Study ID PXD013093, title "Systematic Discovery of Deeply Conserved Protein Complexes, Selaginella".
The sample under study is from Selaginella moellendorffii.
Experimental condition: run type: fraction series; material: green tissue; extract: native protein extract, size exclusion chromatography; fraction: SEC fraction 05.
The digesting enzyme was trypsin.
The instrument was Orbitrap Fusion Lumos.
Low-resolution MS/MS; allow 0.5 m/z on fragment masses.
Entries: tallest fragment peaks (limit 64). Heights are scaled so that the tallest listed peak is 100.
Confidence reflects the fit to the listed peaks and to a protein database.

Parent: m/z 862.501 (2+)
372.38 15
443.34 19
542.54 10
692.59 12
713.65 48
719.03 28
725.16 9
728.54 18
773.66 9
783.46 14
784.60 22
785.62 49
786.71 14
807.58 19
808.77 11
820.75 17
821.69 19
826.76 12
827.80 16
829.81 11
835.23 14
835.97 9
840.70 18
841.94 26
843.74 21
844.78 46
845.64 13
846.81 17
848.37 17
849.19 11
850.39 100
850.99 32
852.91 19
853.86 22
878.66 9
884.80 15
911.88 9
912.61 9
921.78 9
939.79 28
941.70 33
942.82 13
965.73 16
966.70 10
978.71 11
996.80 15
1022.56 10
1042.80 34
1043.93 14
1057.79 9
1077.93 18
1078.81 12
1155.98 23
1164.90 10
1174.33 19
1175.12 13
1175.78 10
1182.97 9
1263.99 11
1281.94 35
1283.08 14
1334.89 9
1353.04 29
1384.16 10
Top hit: ALGVDILTGVGSVVAPQK, 99%
Chemical formula: C77H134N20O24
Theoretical neutral mass: 1722.9880 Da
Explained intensity: 39%
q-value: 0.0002
Marked peaks: y3 = 372.38, y5 = 542.54, y14++ = 692.59, y7 = 728.54, y8 = 785.62, y8 isotope = 786.71, b9 = 840.70, p-H2O++ = 853.86, y9 = 884.80, b10-H2O = 921.78, b10 = 939.79, y10 = 941.70, y10 isotope = 942.82, b11-H2O = 978.71, b11 = 996.80, y11 = 1042.80, y11 isotope = 1043.93, y12 = 1155.98, b13-H2O = 1164.90, b13 = 1182.97, b14-H2O = 1263.99, b14 = 1281.94, b14 isotope = 1283.08, b15-H2O = 1334.89, b15 = 1353.04